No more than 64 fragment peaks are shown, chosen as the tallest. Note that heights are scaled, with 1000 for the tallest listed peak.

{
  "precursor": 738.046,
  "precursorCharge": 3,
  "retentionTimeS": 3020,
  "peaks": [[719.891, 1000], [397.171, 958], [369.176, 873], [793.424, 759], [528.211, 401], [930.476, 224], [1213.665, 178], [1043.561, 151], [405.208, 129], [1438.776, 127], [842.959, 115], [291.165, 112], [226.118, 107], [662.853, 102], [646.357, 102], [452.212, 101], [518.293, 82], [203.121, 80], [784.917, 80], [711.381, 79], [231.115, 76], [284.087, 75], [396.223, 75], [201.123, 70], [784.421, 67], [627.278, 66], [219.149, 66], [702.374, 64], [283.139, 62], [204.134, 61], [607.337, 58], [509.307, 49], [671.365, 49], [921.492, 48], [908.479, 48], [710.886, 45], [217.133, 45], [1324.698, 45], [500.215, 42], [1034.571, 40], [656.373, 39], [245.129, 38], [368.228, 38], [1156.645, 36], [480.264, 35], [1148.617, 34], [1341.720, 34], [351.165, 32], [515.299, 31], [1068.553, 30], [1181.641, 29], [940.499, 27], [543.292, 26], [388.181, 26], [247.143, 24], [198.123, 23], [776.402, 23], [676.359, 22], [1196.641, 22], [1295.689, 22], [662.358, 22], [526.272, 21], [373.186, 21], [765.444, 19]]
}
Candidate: (pyro)-QGDIMVFPQGLLHFQINSGK [very strong, 99%]
Modified residues: cyclisation to pyroglutamate on the N-terminus
Cleavages seen: 15 of 19
Observed mass: 2211.116 Da
Fragment assignments: y13++ at 719.891 | b4+ at 397.171 | a4+ at 369.176 | y7+ at 793.424 | b5+ at 528.211 | y8+ at 930.476 | y11+ at 1213.665 | y9+ at 1043.561 | y4+ at 405.208 | y13+ at 1438.776 | y15++ at 842.959 | y3+ at 291.165 | internal PQ at 226.118 | y12-NH3++ at 662.853 | y5+ at 518.293 | internal MV-CO at 203.121 | y14-NH3++ at 784.917 | y13-NH3++ at 711.381 | internal MV at 231.115 | b3+ at 284.087 | internal PQGL at 396.223 | y14-H2O++ at 784.421 | b6+ at 627.278 | internal VF-CO at 219.149 | internal PQG at 283.139 | y2+ at 204.134 | y11++ at 607.337 | internal PQGLL at 509.307 | y12++ at 671.365 | y16++ at 908.479 | y13-H2O++ at 710.886 | y12-NH3+ at 1324.698 | a5+ at 500.215 | internal IM at 245.129 | y10+ at 1156.645 | y12+ at 1341.720 | y4-NH3+ at 388.181 | internal VF at 247.143 | internal PQ-CO at 198.123 | y11-NH3+ at 1196.641 | y12-H2O++ at 662.358 | internal LHFQ at 526.272 | internal FPQ at 373.186

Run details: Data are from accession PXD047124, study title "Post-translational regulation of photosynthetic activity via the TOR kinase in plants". The sample analysed here came from Nicotiana benthamiana. The sample: material: leaf. Proteins were subjected to digestion with trypsin. Instrument: Q Exactive (fragmentation by HCD).